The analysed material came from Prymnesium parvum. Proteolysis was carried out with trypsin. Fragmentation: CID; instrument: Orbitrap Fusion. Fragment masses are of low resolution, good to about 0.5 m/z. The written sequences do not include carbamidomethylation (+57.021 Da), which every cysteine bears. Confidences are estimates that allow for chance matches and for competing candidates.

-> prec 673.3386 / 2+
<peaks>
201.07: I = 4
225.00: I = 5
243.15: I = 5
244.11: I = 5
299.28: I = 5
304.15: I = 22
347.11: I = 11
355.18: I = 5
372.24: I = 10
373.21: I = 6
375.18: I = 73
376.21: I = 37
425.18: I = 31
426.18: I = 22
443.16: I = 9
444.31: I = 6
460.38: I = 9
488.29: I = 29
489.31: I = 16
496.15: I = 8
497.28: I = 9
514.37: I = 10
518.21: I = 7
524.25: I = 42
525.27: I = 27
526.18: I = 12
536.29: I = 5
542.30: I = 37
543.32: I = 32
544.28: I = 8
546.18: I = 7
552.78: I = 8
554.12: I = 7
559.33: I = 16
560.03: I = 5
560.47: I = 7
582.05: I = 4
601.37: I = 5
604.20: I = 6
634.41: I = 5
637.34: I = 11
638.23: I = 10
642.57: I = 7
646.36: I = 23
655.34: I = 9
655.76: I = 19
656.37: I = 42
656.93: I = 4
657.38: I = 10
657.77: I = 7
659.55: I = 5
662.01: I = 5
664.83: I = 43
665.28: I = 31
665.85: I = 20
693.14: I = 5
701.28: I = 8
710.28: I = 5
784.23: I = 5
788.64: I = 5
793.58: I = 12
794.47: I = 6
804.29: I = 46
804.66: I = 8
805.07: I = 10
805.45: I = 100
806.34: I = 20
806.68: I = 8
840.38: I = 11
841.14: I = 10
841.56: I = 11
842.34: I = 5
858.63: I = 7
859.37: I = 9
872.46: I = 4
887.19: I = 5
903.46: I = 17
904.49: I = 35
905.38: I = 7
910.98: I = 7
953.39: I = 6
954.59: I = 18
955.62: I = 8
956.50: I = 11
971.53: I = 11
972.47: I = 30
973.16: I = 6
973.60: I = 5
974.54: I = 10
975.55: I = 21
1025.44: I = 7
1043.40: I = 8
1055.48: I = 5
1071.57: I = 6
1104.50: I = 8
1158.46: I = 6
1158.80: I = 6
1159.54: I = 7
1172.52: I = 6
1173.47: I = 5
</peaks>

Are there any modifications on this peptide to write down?
No, none.

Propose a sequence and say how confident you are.
ELEAVMNAIAER
Estimated probability: 0.99

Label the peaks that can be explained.
ion	m/z
y2	304.15
y3	375.18
y4	488.29
y5	559.33
y7	804.29
y8	903.46
y9	974.54
b2	243.15
b3	372.24
b4	443.16
b5	542.30
b9	971.53
y6-NH3	656.37
y9-H2O	956.50
b4-H2O	425.18
b5-H2O	524.25
b8-H2O	840.38
b9-H2O	953.39
b10-NH3	1025.44
a5	514.37
b6-H2O or y6-H2O	655.34
precursor-NH3++	665.28

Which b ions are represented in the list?
b2, b3, b4, b5 and b9.

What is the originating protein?
Uncharacterized protein (AB1Y20_005325, A0AB34J5M3), residues 532 to 543.

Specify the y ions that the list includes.
y2, y3, y4, y5, y7, y8 and y9.